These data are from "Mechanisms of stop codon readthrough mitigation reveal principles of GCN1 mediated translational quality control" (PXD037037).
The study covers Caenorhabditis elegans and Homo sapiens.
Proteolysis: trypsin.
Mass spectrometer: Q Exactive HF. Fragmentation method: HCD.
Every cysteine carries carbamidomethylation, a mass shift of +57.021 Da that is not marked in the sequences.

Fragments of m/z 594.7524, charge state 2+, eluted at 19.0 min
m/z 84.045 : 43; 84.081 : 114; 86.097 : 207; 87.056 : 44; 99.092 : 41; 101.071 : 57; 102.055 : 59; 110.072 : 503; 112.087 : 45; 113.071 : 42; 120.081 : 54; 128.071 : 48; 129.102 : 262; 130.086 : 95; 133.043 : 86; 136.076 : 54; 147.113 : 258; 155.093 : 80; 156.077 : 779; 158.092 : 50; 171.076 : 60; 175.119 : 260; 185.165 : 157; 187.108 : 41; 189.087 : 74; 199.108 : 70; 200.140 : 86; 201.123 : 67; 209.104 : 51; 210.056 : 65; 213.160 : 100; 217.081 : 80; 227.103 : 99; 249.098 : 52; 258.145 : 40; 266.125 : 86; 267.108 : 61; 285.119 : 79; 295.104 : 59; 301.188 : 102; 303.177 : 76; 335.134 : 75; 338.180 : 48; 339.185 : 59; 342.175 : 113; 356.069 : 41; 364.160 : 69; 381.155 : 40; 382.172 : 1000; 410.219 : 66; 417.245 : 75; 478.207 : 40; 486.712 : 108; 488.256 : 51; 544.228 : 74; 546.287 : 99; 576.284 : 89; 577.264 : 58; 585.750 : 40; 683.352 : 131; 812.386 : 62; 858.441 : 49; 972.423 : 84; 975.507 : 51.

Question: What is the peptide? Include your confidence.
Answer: TDCEHELER, probability 0.99

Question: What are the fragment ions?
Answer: 84.045 imm E-H2O; 86.097 imm L/I; 102.055 imm E; 110.072 imm H; 112.087 imm R-NH3; 133.043 imm C(cam); 158.092 y1-NH3; 175.119 y1; 189.087 a2; 217.081 b2; 342.175 y5++; 417.245 y3; 478.207 y7-NH3++; 486.712 y7++; 544.228 y8++; 546.287 y4; 585.750 prec-H2O++; 683.352 y5; 812.386 y6; 972.423 y7

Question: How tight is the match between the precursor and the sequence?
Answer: theoretical_mz=594.7511; error=+2.1 ppm.